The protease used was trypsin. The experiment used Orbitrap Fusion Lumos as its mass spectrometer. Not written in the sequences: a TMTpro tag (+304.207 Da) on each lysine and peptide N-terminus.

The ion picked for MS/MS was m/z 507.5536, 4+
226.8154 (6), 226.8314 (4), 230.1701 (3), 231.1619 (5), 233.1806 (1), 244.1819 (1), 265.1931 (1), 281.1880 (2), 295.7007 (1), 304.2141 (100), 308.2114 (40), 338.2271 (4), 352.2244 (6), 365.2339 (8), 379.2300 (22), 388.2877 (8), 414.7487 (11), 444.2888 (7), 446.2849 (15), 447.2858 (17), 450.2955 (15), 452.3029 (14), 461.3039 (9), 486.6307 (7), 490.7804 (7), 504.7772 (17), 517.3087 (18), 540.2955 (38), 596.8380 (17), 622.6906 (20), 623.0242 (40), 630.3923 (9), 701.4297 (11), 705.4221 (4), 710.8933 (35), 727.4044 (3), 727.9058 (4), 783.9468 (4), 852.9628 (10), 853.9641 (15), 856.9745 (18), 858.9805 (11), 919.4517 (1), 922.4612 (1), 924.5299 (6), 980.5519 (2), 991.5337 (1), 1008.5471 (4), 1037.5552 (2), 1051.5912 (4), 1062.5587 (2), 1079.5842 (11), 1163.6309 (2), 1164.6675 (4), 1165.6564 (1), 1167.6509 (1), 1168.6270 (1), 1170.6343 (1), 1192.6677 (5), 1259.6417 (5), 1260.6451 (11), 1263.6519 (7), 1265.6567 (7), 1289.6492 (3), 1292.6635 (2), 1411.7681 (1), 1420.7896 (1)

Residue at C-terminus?
That is arginine (R).

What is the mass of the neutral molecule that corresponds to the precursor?
From (m/z − 1.00728) × 4 we get 2026.185 Da.

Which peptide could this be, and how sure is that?
- RIESSMAIIDKR: almost certain

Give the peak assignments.
b1^2+ (231.1619), y2-17^2+ (295.7007), y2^2+ (304.2141), b3^2+ (352.2244), b6^2+ (504.7772), b7^2+ (540.2955), b8^2+ (596.8380), y3-17 (705.4221), b10^2+ (710.8933), y10^2+ (727.4044), y10^2+ isotope (727.9058), y11^2+ (783.9468), a6 (980.5519), b6 (1008.5471), a7 (1051.5912), b7-17 (1062.5587), b7 (1079.5842), a8 (1164.6675), b8 (1192.6677), b10 (1420.7896)

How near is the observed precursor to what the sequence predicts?
Theoretical m/z = 507.5536, thus error = -0.1 ppm.

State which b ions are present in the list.
b1, b3, b6, b7, b8 and b10.

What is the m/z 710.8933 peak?
At m/z 710.8933: b10^2+, corresponding to the first 10 residues (RIESSMAIID), charge 2+.

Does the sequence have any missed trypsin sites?
It contains 2, located after R1 and K11.